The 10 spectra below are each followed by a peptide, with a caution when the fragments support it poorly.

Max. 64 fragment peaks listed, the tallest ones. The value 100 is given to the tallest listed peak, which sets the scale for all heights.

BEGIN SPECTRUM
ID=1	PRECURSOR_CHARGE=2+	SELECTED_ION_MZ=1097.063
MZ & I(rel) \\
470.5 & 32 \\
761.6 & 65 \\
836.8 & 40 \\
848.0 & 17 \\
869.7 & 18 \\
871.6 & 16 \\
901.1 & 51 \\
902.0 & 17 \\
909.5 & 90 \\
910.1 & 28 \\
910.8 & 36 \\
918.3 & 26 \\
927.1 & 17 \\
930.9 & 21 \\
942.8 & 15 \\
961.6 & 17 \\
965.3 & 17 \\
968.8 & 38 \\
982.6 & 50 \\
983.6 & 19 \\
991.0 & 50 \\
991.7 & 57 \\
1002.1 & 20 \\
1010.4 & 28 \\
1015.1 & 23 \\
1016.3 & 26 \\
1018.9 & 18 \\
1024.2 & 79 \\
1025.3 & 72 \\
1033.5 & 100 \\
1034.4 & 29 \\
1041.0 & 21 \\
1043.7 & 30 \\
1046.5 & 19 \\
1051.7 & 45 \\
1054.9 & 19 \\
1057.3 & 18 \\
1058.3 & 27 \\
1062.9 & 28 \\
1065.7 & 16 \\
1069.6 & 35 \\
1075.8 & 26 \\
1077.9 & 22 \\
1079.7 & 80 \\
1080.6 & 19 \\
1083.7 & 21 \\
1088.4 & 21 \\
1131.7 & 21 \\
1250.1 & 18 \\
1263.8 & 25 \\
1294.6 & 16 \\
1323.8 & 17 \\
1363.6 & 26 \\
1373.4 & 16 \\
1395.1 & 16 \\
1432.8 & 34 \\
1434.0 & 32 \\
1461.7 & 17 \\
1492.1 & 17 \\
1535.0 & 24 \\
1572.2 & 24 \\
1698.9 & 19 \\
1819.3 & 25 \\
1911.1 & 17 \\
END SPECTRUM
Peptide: none found

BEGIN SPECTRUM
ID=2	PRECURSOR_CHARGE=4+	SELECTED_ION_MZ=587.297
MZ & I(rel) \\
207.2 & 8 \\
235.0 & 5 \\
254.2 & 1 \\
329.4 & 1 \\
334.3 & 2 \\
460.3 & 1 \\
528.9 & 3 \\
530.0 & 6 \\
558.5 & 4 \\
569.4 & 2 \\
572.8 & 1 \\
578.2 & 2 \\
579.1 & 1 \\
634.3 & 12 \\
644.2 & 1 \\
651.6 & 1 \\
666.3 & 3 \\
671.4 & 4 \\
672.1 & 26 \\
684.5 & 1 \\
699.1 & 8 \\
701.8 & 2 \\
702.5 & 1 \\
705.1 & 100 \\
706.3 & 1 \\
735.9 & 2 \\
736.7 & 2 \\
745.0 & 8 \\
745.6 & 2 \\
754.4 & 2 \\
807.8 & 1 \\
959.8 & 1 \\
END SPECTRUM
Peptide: no peptide assigned

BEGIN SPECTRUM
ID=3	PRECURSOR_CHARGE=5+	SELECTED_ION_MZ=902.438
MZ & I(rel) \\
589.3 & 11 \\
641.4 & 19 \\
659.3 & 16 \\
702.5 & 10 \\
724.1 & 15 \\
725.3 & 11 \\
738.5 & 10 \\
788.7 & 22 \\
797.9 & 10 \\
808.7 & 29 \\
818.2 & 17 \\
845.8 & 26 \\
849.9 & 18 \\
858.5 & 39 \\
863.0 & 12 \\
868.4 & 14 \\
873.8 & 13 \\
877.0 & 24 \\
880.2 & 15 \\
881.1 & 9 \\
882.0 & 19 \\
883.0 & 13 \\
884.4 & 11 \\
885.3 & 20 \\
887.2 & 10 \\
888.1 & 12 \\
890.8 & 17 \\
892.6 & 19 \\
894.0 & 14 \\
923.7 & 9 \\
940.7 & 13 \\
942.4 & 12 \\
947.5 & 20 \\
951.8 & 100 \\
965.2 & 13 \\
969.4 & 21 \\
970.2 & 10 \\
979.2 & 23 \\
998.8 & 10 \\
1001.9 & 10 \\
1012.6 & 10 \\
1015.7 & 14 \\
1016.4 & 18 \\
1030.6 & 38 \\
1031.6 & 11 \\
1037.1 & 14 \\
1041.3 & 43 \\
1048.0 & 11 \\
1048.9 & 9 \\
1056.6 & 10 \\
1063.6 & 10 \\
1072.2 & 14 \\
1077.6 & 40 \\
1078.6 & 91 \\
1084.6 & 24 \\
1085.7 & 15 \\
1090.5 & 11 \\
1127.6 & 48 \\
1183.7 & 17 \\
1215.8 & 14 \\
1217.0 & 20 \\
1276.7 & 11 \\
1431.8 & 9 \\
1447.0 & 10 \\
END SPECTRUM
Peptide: none found

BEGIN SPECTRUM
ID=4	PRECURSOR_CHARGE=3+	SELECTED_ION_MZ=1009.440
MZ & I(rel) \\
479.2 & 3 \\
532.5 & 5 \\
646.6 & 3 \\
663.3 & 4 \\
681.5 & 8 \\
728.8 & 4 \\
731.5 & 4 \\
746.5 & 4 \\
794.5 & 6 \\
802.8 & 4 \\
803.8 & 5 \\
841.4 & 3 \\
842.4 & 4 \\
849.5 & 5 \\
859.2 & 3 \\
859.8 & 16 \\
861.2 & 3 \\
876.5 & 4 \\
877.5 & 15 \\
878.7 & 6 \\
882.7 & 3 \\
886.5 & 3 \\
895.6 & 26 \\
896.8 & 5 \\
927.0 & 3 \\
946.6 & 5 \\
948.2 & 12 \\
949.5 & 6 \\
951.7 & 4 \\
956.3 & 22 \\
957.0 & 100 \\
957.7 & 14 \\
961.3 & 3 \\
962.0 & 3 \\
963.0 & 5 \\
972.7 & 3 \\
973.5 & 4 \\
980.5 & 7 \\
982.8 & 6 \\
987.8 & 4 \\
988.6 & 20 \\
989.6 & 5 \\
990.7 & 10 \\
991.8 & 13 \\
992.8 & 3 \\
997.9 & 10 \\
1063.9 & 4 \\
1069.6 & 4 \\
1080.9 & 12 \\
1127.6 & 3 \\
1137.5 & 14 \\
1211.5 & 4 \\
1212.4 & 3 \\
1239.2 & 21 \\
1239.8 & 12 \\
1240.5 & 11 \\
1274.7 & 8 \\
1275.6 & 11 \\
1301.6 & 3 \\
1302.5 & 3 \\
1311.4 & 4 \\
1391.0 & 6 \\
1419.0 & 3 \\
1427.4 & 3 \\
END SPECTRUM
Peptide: no confident match

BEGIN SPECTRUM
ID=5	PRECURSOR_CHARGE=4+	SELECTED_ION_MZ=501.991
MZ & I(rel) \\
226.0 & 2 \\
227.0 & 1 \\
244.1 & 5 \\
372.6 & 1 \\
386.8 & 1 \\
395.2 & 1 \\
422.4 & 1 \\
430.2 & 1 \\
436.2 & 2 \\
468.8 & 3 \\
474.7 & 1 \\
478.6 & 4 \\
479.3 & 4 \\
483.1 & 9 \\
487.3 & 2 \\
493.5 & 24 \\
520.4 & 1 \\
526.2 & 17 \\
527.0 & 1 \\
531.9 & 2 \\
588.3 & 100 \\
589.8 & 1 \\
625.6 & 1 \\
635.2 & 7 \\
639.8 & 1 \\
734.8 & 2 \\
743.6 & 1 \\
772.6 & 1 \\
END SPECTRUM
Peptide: unassigned

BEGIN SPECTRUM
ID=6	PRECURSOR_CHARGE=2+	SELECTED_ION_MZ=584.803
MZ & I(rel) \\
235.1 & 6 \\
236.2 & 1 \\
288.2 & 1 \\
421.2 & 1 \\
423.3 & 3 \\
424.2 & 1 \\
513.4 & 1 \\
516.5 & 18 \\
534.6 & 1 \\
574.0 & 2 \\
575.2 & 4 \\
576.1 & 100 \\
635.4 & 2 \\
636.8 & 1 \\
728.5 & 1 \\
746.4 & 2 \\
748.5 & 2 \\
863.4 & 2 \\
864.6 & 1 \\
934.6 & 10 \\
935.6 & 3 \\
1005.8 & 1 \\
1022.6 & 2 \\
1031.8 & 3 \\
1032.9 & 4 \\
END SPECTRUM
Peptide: not identified

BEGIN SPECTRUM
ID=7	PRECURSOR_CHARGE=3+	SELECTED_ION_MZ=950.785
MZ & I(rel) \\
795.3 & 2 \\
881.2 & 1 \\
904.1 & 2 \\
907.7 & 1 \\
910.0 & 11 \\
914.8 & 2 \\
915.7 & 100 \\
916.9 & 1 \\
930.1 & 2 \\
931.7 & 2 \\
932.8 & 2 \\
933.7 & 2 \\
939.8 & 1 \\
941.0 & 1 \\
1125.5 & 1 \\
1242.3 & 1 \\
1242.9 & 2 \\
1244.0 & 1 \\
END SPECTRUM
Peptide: no peptide assigned

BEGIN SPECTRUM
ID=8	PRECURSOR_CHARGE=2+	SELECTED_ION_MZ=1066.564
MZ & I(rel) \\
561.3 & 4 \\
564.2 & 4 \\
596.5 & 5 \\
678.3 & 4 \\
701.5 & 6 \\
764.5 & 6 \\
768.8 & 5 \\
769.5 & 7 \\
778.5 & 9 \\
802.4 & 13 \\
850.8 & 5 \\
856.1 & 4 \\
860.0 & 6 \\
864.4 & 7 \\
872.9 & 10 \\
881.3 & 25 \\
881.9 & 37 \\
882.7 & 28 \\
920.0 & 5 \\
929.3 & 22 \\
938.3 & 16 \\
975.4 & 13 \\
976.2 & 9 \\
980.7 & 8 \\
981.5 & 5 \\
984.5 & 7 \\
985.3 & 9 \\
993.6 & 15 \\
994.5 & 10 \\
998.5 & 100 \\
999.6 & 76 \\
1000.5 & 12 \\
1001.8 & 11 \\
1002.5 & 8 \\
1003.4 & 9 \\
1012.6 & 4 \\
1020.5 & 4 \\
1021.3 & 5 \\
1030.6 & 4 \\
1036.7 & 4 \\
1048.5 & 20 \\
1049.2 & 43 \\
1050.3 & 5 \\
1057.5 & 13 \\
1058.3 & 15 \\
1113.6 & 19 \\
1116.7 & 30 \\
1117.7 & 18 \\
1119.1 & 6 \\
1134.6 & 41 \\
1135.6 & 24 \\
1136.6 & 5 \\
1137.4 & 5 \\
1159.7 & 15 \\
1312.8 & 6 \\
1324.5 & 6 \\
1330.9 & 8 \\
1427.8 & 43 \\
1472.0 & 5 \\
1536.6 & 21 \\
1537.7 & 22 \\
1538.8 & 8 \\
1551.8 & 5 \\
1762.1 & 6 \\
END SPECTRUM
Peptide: EKLPQPVQVDPVTHC(cam)KEK
Confidence: 99%
Marked peaks:
mz,ion
998.5,y8
999.6,y8 iso1
1134.6,b10
881.9,y15 2+
1116.7,b10-H2O
1135.6,b10 iso1
1113.6,y9
1117.7,b10-H2O iso1
938.3,y16 2+
1057.5,precursor-H2O 2+
802.4,y6
1330.9,b12
701.5,y5
1312.8,b12-H2O
764.5,a7
1551.8,b14-NH3
596.5,b5
768.8,y13 2+
564.2,y4

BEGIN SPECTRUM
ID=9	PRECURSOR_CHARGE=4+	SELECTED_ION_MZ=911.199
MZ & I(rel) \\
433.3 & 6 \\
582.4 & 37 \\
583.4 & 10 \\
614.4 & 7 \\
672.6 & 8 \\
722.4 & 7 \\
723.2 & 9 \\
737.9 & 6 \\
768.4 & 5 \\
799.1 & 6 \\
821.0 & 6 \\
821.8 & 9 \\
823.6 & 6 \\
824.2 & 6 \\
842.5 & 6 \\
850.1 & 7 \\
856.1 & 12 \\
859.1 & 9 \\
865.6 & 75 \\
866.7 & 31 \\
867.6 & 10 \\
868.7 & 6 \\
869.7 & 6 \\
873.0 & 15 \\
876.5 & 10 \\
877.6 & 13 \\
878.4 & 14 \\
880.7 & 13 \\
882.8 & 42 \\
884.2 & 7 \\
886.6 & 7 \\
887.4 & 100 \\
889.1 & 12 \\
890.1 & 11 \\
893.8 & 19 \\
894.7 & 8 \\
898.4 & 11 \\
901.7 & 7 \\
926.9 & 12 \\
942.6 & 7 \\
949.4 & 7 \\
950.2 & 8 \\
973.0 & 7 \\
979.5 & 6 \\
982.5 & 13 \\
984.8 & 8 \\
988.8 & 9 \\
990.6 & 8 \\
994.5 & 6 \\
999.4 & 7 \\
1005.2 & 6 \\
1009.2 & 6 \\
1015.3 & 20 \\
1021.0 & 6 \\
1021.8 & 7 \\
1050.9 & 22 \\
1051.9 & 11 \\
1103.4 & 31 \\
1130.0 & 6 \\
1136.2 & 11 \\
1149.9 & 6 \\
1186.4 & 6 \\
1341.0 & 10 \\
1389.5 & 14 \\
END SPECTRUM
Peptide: no peptide assigned

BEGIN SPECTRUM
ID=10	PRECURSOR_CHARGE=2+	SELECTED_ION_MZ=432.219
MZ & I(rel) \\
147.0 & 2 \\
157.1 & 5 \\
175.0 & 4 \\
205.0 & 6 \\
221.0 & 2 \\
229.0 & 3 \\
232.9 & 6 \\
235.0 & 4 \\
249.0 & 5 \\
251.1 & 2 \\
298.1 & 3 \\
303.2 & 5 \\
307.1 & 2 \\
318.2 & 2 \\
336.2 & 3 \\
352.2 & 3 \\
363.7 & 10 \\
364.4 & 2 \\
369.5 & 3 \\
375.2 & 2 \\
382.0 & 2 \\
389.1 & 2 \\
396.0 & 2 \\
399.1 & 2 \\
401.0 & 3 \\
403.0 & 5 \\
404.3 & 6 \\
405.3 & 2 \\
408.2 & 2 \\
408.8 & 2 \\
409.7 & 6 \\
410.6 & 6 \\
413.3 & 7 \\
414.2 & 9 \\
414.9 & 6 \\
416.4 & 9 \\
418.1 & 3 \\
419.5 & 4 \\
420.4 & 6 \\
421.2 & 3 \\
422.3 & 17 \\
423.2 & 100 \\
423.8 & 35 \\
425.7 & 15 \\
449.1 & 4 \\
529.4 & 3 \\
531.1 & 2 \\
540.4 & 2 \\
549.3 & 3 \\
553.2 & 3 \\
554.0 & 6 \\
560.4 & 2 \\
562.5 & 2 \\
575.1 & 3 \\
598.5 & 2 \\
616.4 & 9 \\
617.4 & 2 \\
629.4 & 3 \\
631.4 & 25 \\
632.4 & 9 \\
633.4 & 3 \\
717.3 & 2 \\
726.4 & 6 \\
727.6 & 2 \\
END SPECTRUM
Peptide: unknown

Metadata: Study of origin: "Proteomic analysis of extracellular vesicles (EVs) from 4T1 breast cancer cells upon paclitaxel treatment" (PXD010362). Material from Mus musculus was analysed. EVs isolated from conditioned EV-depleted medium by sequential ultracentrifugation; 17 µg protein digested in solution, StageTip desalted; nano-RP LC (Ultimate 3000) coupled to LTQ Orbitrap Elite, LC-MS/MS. Tandem mass spectra were obtained on LTQ Orbitrap Elite. Fragments were measured at unit resolution, so match them within 0.5 m/z.